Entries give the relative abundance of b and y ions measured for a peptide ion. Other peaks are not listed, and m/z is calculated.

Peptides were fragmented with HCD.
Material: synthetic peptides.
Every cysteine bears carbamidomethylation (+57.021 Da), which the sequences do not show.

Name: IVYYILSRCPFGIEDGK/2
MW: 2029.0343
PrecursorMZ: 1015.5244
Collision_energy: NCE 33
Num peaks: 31
147.113 24 y1
204.134 96 y2
213.160 100 b2
319.161 58 y3
376.223 95 b3
448.204 49 y4
539.286 34 b4
561.288 9 y5
618.309 35 y6
652.370 15 b5
689.843 4 y12^2
746.385 8 y13^2
765.378 4 y7
827.917 14 y14^2
862.430 30 y8
909.448 38 y15^2
958.982 9 y16^2
1008.588 23 b8
1022.461 12 y9
1168.618 19 b9
1178.562 17 y10
1265.594 59 y11
1378.678 66 y12
1412.740 12 b11
1469.761 19 b12
1491.762 40 y13
1582.845 11 b13
1654.826 30 y14
1711.888 15 b14
1817.889 23 y15
1826.915 26 b15

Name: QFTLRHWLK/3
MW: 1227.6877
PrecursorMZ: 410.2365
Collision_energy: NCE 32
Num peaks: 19
147.113 100 y1
223.642 1 y3^2
260.197 39 y2
276.134 1 b2
292.171 6 y4^2
370.222 18 y5^2
392.217 2 b6^2
426.764 24 y6^2
446.276 19 y3
477.288 47 y7^2
485.256 4 b7^2
541.798 10 b8^2
550.822 13 y8^2
583.335 9 y4
646.367 3 b5
739.436 9 y5
783.426 5 b6
852.520 3 y6
969.505 1 b7

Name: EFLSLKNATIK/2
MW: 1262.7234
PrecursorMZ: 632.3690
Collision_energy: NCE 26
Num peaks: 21
147.113 43 y1
260.197 18 y2
277.118 68 b2
361.245 8 y3
390.202 20 b3
432.282 7 y4
437.771 26 y8^2
477.234 10 b4
494.314 84 y9^2
546.325 23 y5
567.848 48 y10^2
590.318 6 b5
674.420 51 y6
718.413 2 b6
787.504 31 y7
832.456 2 b7
874.536 100 y8
903.493 6 b8
987.620 49 y9
1004.541 17 b9
1117.625 15 b10

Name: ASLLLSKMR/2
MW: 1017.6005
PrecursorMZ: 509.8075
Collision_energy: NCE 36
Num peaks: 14
159.076 7 b2
175.119 22 y1
272.160 13 b3
306.159 6 y2
317.689 6 y5^2
374.231 12 y6^2
385.245 5 b4
430.773 2 y7^2
434.254 10 y3
474.289 3 y8^2
521.286 67 y4
634.370 100 y5
747.455 61 y6
860.539 15 y7

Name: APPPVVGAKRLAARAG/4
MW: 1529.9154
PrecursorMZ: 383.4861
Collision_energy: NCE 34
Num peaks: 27
147.076 1 y2
169.097 8 b2
266.150 2 b3
303.178 1 y3
305.195 1 y9^3
324.202 2 y10^3
357.224 1 y11^3
357.722 1 y7^2
374.215 1 y4
390.247 1 y12^3
421.770 3 y8^2
422.598 20 y13^3
445.252 3 y5
454.949 24 y14^3
457.288 5 y9^2
462.271 2 b5
462.289 2 b14^3
485.799 47 y10^2
487.300 1 y15^3
487.301 1 b10^2
535.333 61 y11^2
558.336 4 y6
584.867 37 y12^2
633.394 100 y13^2
681.920 5 y14^2
970.590 1 y10
1069.659 1 y11

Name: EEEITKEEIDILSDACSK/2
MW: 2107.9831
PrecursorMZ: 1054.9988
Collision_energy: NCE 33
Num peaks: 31
147.113 36 y1
234.145 40 y2
259.092 41 b2
388.135 100 b3
394.175 65 y3
465.213 80 y4
501.219 23 b4
580.240 33 y5
602.267 23 b5
608.783 4 b10^2
667.272 100 y6
730.362 5 b6
754.369 21 y13^2
780.356 78 y7
804.893 27 y14^2
859.404 38 b7
861.435 18 y15^2
893.440 53 y8
925.956 21 y16^2
981.946 13 b17^2
988.447 29 b8
990.478 18 y17^2
1008.467 71 y9
1101.531 15 b9
1121.551 45 y10
1216.558 26 b10
1250.593 56 y11
1329.642 15 b11
1379.636 67 y12
1507.731 28 y13
1608.779 24 y14

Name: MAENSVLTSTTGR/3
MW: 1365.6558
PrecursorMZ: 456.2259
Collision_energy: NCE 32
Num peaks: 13
175.119 78 y1
203.085 28 b2
232.140 64 y2
332.127 15 b3
333.188 13 y3
434.236 38 y4
446.170 11 b4
521.268 79 y5
533.202 44 b5
618.315 3 y12^2
622.315 100 y6
632.271 17 b6
735.400 46 y7